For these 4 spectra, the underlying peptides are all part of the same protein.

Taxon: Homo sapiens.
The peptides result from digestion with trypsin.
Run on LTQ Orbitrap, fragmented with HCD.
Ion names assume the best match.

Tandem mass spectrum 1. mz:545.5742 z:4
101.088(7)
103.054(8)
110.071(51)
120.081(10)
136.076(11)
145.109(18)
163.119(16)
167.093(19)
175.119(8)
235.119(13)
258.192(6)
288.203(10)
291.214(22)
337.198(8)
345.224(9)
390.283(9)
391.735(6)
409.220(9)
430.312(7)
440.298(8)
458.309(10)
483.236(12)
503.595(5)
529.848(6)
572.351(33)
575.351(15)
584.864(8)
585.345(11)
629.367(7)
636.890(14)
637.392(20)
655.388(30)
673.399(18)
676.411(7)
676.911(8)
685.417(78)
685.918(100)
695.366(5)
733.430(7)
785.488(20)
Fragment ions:
m/z 110.07: imm H
m/z 145.11: intact tag
m/z 175.12: y1
m/z 235.12: int. HP
m/z 258.19: b1
m/z 345.22: b2
m/z 430.31: a3
m/z 440.30: b3-H2O
m/z 458.31: b3
m/z 572.35: b4
m/z 575.35: y5
m/z 584.86: y9-NH3(2+)
m/z 585.35: int. PSQK(+144.10)
m/z 636.89: y10(2+)
m/z 637.39: y10(2+) 13C
m/z 655.39: b5-H2O
m/z 673.40: b5
m/z 676.41: y11-H2O(2+)
m/z 676.91: y11-H2O(2+) 13C
m/z 685.42: y11(2+)
m/z 685.92: y11(2+) 13C
m/z 785.49: y7
ID: (+144.10)-LSINTHPSQK(+144.10)PLSITVR
Confidence in the match: 99%

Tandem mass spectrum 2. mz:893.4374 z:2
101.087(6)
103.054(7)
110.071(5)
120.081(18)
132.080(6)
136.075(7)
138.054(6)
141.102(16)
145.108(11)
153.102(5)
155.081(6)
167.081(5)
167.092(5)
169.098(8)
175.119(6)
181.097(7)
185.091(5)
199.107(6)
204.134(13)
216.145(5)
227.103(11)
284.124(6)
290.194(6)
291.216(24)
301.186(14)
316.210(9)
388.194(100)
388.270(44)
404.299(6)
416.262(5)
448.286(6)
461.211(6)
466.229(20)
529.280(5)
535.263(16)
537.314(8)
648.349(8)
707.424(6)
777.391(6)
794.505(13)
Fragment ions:
m/z 120.08: imm F
m/z 136.08: imm Y
m/z 145.11: intact tag
m/z 175.12: y1
m/z 216.15: b1
m/z 388.19: b3
m/z 416.26: y3
m/z 461.21: y7-NH3(2+)
m/z 535.26: b4
m/z 648.35: b5
m/z 777.39: b6
ID: (+144.10)-AGDFLEANYMNLQR
Confidence in the match: 99%

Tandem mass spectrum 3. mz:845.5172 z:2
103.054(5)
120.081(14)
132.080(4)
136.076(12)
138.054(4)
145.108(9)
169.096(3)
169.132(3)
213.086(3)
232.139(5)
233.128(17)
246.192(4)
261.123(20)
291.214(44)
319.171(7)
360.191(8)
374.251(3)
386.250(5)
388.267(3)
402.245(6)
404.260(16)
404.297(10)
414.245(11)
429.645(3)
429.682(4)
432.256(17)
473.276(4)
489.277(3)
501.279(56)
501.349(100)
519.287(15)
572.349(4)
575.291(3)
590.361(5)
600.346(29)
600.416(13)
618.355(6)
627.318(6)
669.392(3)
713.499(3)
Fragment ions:
m/z 136.08: imm Y
m/z 145.11: intact tag
m/z 232.14: b1
m/z 233.13: int. PY-CO
m/z 261.12: int. PY
m/z 291.21: y1
m/z 319.17: b2
m/z 360.19: int. VPY
m/z 404.26: a3
m/z 404.30: y2
m/z 414.25: b3-H2O
m/z 432.26: b3
m/z 473.28: int. PYVI
m/z 501.28: b4-H2O
m/z 501.35: y3
m/z 519.29: b4
m/z 590.36: a5
m/z 600.35: b5-H2O
m/z 600.42: y4
m/z 618.36: b5
m/z 669.39: int. PYVIVP
m/z 713.50: y5
ID: (+144.10)-SSLSVPYVIVPLK(+144.10)
Confidence in the match: 90%

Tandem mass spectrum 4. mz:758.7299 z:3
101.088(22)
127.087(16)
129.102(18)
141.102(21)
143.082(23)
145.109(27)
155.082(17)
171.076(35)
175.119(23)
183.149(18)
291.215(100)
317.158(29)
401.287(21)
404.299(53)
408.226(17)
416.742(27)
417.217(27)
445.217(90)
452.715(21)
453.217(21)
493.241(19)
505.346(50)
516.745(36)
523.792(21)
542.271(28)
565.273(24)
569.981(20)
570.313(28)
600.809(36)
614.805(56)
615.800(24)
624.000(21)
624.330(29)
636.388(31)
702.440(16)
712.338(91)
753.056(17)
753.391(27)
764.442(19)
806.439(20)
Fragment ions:
m/z 145.11: intact tag
m/z 291.22: y1
m/z 404.30: y2
m/z 417.22: b3
m/z 452.72: b7(2+)
m/z 453.22: b7(2+) 13C
m/z 505.35: y3
m/z 516.75: b8(2+)
m/z 523.79: y8(2+)
m/z 565.27: b9(2+)
m/z 614.81: b10(2+)
m/z 636.39: y4
m/z 753.06: precursor-NH3(3+)
m/z 753.39: precursor-NH3(3+) 13C
m/z 764.44: y5
ID: (+144.10)-SGQSEDRQPVPGQQMTLK(+144.10)
Confidence in the match: 99%

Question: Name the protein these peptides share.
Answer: Complement C3 (C3, P01024).